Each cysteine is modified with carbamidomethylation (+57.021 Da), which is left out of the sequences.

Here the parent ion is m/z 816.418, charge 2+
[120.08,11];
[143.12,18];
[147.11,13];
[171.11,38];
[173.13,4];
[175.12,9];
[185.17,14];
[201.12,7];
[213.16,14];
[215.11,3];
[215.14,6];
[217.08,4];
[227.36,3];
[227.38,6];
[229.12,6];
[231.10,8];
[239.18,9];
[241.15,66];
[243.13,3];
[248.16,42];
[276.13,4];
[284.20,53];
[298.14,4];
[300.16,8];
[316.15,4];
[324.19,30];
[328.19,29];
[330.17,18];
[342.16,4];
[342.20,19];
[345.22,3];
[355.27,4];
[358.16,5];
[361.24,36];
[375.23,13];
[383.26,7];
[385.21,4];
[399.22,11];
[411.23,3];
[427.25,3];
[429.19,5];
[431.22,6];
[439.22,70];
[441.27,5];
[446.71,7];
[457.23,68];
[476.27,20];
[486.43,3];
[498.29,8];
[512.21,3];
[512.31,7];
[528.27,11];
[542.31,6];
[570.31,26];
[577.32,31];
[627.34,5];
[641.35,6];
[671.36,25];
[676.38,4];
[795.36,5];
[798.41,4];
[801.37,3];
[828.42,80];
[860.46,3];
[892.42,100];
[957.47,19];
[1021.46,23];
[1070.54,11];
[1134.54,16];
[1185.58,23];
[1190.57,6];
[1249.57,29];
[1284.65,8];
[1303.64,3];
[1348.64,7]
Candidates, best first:
1. AVLVDLEPGTM[+15.9949]DSIR, 0.99
Mods: oxidation on M11; Chemical formula: C69H118N18O25S; Monoisotopic mass: 1630.8236 Da; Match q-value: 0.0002; Taxon: Homo sapiens
Fragment assignments:
892.42,y8+
828.42,y8-CH4SO+
457.23,internal-VDLE
284.20,b3+
171.11,b2+
328.19,internal-LVD
1249.57,y11+
1021.46,y9+
143.12,a2+
1134.54,y10+
375.23,y3+
1070.54,y10-CH4SO+
175.12,y1+
498.29,b5+
446.71,y8++
383.26,b4+
1348.64,y12+
441.27,internal-LVDL
358.16,internal-DLE
795.36,y7+
355.27,a4+
427.25,internal-VLVD

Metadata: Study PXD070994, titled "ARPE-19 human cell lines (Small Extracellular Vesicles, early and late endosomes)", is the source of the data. The sample was obtained from Homo sapiens. Sample details: strain: ARPE-19; material: small extracellular vesicles. Proteins were subjected to digestion with trypsin. The instrument was Q Exactive HF.